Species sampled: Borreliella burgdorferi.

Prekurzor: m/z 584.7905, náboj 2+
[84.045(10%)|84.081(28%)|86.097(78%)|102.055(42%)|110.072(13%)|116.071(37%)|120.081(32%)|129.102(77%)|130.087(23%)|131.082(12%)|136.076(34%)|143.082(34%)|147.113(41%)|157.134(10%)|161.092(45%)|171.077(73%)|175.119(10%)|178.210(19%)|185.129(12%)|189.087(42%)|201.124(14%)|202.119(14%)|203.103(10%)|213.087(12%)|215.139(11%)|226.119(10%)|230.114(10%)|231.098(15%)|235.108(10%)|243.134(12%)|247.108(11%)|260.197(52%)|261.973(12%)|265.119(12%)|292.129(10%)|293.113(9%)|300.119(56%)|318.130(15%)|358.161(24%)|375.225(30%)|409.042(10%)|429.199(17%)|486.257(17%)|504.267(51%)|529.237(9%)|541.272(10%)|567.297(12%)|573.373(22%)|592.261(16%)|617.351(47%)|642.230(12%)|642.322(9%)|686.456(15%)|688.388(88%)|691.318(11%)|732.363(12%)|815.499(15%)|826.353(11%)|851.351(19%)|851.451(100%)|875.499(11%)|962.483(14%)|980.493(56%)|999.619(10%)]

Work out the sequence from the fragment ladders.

The neutral mass of the precursor (m/z 584.7905, 2+) is 1167.566 Da.

Reading from the C-terminal end, the y series starts at water plus a proton (19.018):
y1 147.113: +128.095 = K
y2 260.197: +113.084 = L/I
y3 375.225: +115.028 = a mass that would fit D
y4 504.267: +129.042 = E
y5 617.351: +113.084 = L/I
y6 688.388: +71.037 = A
y7 851.451: +163.063 = Y
y8 980.493: +129.042 = E
From the last y ion to the whole peptide (MH+): 188.08 = a gap that could be G + M, or S + T

We read the b series from the N-terminus, starting from a proton (1.007):
b2 189.087: +188.080 = a gap that could be G + M, or S + T
b3 318.130: +129.043 = E

The steps fix <gap 188.080>EYALE<gap 115.028>LK, where a mass stands for residues that they leave open. Any L could be I.

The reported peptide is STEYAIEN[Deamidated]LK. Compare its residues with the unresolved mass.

188.080 Da is ST, whose residues add up to 188.080.
115.028 Da is N[Deamidated], whose residues add up to 115.027.
Peptide mass: 1167.566 Da (calculated).

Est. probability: 99%
Identified fragments: Imm-E-H2O at 84.045, Imm-K-NH3 at 84.081, Imm-L/I at 86.097, Imm-E at 102.055, y1-H2O at 129.102, y1-NH3 at 130.087, Imm-Y at 136.076, y1 at 147.113, int(AI-CO) at 157.134, a2 at 161.092, b2-H2O at 171.077, int(AI) at 185.129, b2 at 189.087, int(TE-CO) at 203.103, int(TE-H2O) at 213.087, int(IE-CO) at 215.139, int(TE) at 231.098, int(YA) at 235.108, int(IE) at 243.134, y2 at 260.197, int(EY-CO) at 265.119, int(EY) at 293.113, b3-H2O at 300.119, b3 at 318.130, int(IEN[Deamidated]) at 358.161, y3 at 375.225, int(AIEN[Deamidated]) at 429.199, y4-H2O at 486.257, y4 at 504.267, y9^2 at 541.272, y5 at 617.351, y6 at 688.388, y7 at 851.451, y8-H2O at 962.483, y8 at 980.493